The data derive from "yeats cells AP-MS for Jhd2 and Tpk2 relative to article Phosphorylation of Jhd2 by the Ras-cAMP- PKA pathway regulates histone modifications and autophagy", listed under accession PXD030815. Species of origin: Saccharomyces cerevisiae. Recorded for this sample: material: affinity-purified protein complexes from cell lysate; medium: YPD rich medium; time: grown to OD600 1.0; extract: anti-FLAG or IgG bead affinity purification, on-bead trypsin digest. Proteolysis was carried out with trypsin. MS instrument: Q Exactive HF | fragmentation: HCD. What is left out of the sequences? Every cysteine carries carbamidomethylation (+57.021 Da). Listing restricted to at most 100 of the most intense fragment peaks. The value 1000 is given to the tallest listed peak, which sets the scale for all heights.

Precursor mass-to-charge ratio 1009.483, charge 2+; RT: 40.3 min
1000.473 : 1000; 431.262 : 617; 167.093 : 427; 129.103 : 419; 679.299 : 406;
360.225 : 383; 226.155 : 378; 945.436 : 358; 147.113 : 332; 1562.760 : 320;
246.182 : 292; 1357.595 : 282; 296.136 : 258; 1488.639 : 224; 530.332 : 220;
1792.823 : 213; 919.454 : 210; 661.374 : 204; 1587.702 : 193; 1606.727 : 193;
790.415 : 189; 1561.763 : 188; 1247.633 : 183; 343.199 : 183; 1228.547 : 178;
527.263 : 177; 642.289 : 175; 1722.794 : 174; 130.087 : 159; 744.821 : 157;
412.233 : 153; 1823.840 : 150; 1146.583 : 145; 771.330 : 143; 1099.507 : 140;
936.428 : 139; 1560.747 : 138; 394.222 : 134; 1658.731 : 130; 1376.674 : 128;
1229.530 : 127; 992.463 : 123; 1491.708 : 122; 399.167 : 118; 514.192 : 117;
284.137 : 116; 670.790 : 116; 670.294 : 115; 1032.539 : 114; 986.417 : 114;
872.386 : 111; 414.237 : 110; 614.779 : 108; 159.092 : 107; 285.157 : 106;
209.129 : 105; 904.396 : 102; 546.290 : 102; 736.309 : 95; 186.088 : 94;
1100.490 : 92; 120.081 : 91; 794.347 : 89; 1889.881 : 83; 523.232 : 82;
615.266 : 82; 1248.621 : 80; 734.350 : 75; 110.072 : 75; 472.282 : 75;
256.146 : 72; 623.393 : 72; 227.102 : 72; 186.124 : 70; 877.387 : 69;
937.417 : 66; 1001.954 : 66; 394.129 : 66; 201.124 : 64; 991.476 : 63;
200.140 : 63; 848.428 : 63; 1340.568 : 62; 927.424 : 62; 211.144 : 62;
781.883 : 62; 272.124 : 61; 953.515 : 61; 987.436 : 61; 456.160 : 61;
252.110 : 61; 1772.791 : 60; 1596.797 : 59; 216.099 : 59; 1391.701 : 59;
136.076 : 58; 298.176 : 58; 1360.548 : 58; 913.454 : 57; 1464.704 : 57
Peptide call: KPWDDETNLEEMVANVK
Probability correct: 99%
PTMs: none
Elemental formula: C87H136N22O31S
Theoretical neutral mass: 2016.9463 Da
Cleavages seen: 16 of 16
Protein's organism: Saccharomyces cerevisiae
Measured neutral mass: 2016.951 Da
Residues the ladder does not order: none
Assignments: 1000.473 [precursor-H2O++], 431.262 [y4], 129.103 [y1-H2O], 679.299 [b11++], 360.225 [y3], 226.155 [b2], 945.436 [y16++], 147.113 [y1], 246.182 [y2], 1357.595 [b11], 1488.639 [b12], 530.332 [y5], 1792.823 [y15], 919.454 [y8], 661.374 [y6], 1587.702 [b13], 1606.727 [y14], 790.415 [y7], 1247.633 [y11], 343.199 [y3-NH3], 1228.547 [b10], 527.263 [b4], 642.289 [b5], 130.087 [y1-NH3], 744.821 [b12++], 412.233 [b3], 1146.583 [y10], 771.330 [b6], 1099.507 [b9], 936.428 [b16++], 394.222 [b3-H2O], 1658.731 [b14], 1376.674 [y12], 1491.708 [y13], 399.167 [int PWD], 514.192 [int PWDD], 670.790 [b11-NH3++], 670.294 [b11-H2O++], 1032.539 [y9], 986.417 [b8], 872.386 [b7], 414.237 [y4-NH3], 614.779 [b10++], 159.092 [immonium W], 285.157 [int VAN], 209.129 [b2-NH3], 736.309 [b12-NH3++], 186.088 [int AN], 794.347 [b13++], 1889.881 [y16], 1340.568 [b11-NH3], 927.424 [b16-H2O++], 1772.791 [b15], 216.099 [int TN]